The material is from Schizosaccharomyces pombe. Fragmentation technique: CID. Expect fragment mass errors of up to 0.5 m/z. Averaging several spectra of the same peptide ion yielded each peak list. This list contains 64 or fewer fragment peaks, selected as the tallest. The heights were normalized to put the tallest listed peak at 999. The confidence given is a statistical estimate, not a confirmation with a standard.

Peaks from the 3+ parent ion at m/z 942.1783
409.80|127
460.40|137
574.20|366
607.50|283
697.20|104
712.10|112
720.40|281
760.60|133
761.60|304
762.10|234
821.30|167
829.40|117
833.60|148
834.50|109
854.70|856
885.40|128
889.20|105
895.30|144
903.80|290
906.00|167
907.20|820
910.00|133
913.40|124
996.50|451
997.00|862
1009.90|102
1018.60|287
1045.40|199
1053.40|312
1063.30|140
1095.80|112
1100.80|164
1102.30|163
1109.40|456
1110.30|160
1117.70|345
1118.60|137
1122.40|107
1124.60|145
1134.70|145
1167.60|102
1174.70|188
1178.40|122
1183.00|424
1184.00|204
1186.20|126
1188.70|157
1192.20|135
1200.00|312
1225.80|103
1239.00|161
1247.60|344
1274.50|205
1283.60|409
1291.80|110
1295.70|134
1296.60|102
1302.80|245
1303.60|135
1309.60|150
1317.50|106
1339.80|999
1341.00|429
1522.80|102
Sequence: ILSLPNDNSNVQQVNAVNAILFEAIK [0.90]
Chemical formula: C125H206N34O40; Matched intensity: 51%; Species: Schizosaccharomyces pombe; Residues the ladder does not order: I1-L4, P5-V11, Q13-V14, N18-A19
Annotation: y4+ = 460.40; y5+ = 607.50; y6+ = 720.40; b14++ = 762.10; y15++ = 829.40; y7+ = 833.60; b16++ = 854.70; b19++ = 997.00; y9+ = 1018.60; b20++ = 1053.40; b21++ = 1109.40; y10+ = 1117.70; y10+ isotope = 1118.60; b11+ = 1167.60; b22++ = 1183.00; y11+ = 1188.70; y22++ = 1200.00; b23++ = 1247.60; b24++ = 1283.60; b12+ = 1295.70; b12+ isotope = 1296.60; y12+ = 1302.80; b25++ = 1339.80; b14+ = 1522.80